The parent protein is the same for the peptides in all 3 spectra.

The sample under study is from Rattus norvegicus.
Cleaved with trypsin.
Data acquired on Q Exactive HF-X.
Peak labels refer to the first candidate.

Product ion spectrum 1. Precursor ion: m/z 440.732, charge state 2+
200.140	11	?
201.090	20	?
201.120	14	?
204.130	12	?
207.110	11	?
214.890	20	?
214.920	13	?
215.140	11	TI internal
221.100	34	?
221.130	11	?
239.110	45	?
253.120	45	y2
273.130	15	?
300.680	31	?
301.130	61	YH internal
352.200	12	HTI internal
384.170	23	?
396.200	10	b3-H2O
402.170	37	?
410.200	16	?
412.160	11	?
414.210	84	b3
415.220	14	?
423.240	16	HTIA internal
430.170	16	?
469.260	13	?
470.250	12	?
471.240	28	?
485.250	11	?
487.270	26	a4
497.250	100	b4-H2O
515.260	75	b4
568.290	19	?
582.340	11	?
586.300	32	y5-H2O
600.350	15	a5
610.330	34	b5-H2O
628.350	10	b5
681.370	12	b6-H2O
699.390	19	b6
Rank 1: IYHTIAY
P(correct): 0.85

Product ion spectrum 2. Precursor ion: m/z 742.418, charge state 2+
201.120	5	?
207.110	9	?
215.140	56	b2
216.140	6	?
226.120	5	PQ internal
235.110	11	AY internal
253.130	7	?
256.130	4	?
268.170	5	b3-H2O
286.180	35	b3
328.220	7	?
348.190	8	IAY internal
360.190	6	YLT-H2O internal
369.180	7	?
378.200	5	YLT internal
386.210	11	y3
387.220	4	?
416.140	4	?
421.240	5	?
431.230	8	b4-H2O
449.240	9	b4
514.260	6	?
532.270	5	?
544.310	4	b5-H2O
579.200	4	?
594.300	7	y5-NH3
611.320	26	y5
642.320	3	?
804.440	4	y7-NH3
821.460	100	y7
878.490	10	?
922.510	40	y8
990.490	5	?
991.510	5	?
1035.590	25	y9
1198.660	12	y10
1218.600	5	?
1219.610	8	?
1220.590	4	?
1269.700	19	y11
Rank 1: TIAYLTPLPQPNR
P(correct): 0.99

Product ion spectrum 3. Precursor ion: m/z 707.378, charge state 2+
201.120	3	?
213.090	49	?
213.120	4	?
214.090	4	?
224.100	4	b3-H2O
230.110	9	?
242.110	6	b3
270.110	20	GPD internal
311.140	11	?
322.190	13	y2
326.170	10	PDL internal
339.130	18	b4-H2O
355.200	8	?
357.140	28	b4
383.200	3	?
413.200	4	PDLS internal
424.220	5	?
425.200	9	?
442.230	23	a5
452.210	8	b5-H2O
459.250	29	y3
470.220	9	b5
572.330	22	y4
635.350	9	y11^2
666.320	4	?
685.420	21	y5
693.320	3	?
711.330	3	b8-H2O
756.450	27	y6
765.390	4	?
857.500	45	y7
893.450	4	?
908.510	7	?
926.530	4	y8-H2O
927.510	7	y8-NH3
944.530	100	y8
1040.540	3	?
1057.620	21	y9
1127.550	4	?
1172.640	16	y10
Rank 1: SGPDLSTALIHFR
P(correct): 0.99

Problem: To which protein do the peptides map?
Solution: Microsomal glutathione S-transferase 1 (Mgst1, P08011).

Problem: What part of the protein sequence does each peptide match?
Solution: SGPDLSTALIHFR (96-108), IYHTIAY (115-121), TIAYLTPLPQPNR (118-130).

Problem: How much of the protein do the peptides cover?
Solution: 29 of 155 residues (19%).